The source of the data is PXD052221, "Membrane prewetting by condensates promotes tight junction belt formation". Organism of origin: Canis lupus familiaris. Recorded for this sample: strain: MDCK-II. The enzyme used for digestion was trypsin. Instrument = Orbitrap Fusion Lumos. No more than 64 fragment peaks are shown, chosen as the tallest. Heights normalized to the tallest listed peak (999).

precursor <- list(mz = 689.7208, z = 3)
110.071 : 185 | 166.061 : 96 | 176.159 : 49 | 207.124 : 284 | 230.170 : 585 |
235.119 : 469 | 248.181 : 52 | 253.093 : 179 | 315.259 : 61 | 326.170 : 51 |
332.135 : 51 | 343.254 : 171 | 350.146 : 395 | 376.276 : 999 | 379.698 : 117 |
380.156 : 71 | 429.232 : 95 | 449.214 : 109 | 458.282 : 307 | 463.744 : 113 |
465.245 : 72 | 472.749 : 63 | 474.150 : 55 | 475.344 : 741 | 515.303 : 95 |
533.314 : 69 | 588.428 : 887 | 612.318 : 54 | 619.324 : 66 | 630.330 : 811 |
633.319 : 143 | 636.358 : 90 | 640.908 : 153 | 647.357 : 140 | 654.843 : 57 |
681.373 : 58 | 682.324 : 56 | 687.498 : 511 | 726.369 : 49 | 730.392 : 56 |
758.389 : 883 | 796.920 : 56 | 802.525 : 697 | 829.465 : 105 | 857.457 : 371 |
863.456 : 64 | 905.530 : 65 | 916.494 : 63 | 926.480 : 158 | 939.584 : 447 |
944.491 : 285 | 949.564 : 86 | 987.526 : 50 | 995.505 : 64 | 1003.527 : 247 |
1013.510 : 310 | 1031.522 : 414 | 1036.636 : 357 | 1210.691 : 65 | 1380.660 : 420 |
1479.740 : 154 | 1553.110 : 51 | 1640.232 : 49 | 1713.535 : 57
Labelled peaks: 376.276 y1 +K[TMT6plex], 475.344 y2 +V, 588.428 y3 +L, 687.498 y4 +V, 802.525 y5 +D, 939.584 y6 +H, 1036.636 y7 +P, 1210.691 y9 +SS, 343.254 b1 +[TMT6plex]-L, 458.282 b2 +D, 515.303 b3 +G, 630.330 b4 +D, 758.389 b5 +Q, 857.457 b6 +V, 944.491 b7 +S, 1031.522 b8 +S, 633.319 b10++ +PH, 1380.660 b11 +D, 1479.740 b12 +V, 612.318 b4-H2O, 926.480 b7-H2O, 1013.510 b8-H2O, 682.324 b11-NH3++, 315.259 a1, 730.392 a5, 829.465 a6, 916.494 a7, 1003.527 a8, 207.124 internal PH-CO, 235.119 internal PH, 253.093 internal HD, 350.146 internal PHD, 449.214 internal PHDV, 465.245 internal HDVL, 110.071 H immonium, 230.170 whole tag
Candidate: [TMT6plex]-LDGDQVSSPHDVLVK[TMT6plex] [99%]
Calculated monoisotopic mass: 2066.1414 Da
Precursor error: -0.4 ppm
Explained intensity: 86%
Backbone bonds with an ion: 14 of 14
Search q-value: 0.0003
Protein: Uridine phosphorylase 1 (UPP1, A0A8C0N440)
Location: 276-290
Organism: Canis lupus